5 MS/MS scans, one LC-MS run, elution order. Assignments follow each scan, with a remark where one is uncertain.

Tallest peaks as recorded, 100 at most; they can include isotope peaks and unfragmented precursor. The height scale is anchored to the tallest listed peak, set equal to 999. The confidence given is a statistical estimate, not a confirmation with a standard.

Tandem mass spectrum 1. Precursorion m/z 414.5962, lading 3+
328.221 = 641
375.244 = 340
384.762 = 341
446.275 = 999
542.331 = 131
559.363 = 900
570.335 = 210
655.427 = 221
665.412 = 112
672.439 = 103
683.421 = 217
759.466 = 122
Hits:
* RKTPSILALSR [high, 90%]
Formula: C54H100N18O15
Residues the ladder does not order: R1-P4, A8-R11
Peak labels: y4 at 446.275, y5-NH3 at 542.331, y5 at 559.363, b5 at 570.335, a6 at 655.427, b6-H2O at 665.412, y6 at 672.439, b6 at 683.421, y7 at 759.466

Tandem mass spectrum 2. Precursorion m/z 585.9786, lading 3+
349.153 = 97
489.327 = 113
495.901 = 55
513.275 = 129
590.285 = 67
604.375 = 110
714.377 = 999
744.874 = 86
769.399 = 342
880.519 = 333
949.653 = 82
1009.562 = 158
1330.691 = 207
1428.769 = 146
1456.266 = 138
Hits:
* LSQPGTYEYLDKITK [high, 90%]
Formula: C80H126N18O26
Residues the ladder does not order: L1-Q3, G5-Y7, Y9-L10, D11-K15
Peak labels: y5 at 604.375, y12++ at 714.377, y13-H2O++ at 769.399, y7 at 880.519, y8 at 1009.562, y11 at 1330.691

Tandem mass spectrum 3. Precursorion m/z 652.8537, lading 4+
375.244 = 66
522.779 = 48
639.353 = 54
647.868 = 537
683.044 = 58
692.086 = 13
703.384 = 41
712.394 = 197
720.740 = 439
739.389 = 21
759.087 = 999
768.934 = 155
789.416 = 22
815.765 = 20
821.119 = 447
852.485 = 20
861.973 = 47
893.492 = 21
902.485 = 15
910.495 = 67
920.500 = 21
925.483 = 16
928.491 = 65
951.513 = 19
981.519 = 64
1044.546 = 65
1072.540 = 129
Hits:
* FWDLRAPWLEPLRGPNGLDLSR [high, 90%]
Formula: C121H182N34O31
Residues the ladder does not order: R5-A6, P11-R13, G14-D19, L20-R22
Peak labels: y3 at 375.244, y12-NH3++ at 639.353, y12++ at 647.868, y18+++ at 683.044, y13-H2O++ at 703.384, y13++ at 712.394, y19+++ at 720.740, y20+++ at 759.087, y14++ at 768.934, b6 at 789.416, y21+++ at 821.119, y15++ at 861.973, y16++ at 910.495, y9 at 928.491, a8 at 1044.546, b8 at 1072.540

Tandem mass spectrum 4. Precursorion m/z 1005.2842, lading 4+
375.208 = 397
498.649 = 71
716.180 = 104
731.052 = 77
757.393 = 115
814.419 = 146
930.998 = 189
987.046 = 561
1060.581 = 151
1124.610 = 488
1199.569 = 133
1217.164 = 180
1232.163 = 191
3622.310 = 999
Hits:
* LIQPLKDKYPNISYADLFQLASATAIEEAGGPDIPMK [low, 60%]
* something unlisted [low, 40%]
Peak labels: y3 at 375.208, y7 at 757.393, y8 at 814.419, b17++ at 987.046, b18++ at 1060.581, b19++ at 1124.610

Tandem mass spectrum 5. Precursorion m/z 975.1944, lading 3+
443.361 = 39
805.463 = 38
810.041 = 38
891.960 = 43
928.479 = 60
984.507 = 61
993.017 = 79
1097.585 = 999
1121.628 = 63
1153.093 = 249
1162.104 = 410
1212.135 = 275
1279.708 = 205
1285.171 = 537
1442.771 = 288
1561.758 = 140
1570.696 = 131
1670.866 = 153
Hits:
* IAAVFVEPIQGEGGIYSATKEFLQSLR [high, 90%]
Formula: C134H211N33O40
Residues the ladder does not order: I1-V4, F5-V6, P8-Q10, G11-I15, S17-A18, T19-R27
Peak labels: y17++ at 928.479, y20++ at 1097.585, y9 at 1121.628, y21-H2O++ at 1153.093, y21++ at 1162.104, y11 at 1279.708, y23++ at 1285.171, y12 at 1442.771

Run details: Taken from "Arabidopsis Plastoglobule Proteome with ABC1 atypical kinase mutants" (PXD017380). The biological material was derived from Arabidopsis thaliana. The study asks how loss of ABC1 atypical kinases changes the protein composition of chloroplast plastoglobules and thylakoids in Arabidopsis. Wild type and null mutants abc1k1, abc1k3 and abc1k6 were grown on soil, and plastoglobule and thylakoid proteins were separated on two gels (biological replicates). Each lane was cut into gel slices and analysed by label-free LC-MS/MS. Experimental condition: strain: Col-0; time: 2.5 weeks growth; medium: soil, 16 hour photoperiod. The digestion used trypsin. Data acquired on Q Exactive.